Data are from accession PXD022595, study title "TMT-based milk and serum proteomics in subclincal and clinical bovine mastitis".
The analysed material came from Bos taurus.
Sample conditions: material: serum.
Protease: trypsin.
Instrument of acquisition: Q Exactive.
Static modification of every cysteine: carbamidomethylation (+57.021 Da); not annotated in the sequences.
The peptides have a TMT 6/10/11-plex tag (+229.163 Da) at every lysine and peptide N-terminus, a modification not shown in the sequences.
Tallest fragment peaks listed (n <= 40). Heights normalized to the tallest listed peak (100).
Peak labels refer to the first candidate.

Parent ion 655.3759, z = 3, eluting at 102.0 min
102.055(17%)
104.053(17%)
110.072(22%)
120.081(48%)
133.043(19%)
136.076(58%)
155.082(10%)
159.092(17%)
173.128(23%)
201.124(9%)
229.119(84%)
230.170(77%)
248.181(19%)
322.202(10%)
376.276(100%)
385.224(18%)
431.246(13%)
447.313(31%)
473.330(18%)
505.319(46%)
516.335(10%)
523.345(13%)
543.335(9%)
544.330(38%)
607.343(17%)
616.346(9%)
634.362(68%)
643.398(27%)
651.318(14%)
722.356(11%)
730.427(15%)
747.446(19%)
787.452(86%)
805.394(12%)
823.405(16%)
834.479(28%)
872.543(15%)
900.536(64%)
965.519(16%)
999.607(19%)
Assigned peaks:
| m/z | ion |
|---|---|
| 376.276 | y1 +K |
| 505.319 | y2 +E |
| 634.362 | y3 +E |
| 747.446 | y4 +I |
| 834.479 | y5 +S |
| 965.519 | y6 +M |
| 431.246 | b2 +SN |
| 544.330 | b3 +L |
| 643.398 | b4 +V |
| 730.427 | b5 +S |
| 787.452 | b6 +G |
| 900.536 | b7 +L |
| 999.607 | b8 +V |
| 616.346 | y3-H2O |
| 516.335 | a3 |
| 872.543 | a7 |
| 173.128 | SI-CO internal |
| 201.124 | SI internal |
| 102.055 | E immonium |
| 104.053 | M immonium |
| 230.170 | cleaved tag |
Proposed peptide: SNLVSGLVMSIEEK
Assignment confidence: 99%
Modifications: only the fixed ones; Chemical formula: C80[13C]8H152N18[15N]2O27S; Theoretical neutral mass: 1963.1066 Da; Precursor error: -0.4 ppm; Intensity explained: 62%; Cleavages seen: 12 of 13; Source protein: Prenylcysteine oxidase 1 (PCYOX1, F1N2K1); Protein positions: 270-283; Species: Bos taurus; Observed mass: 1963.106 Da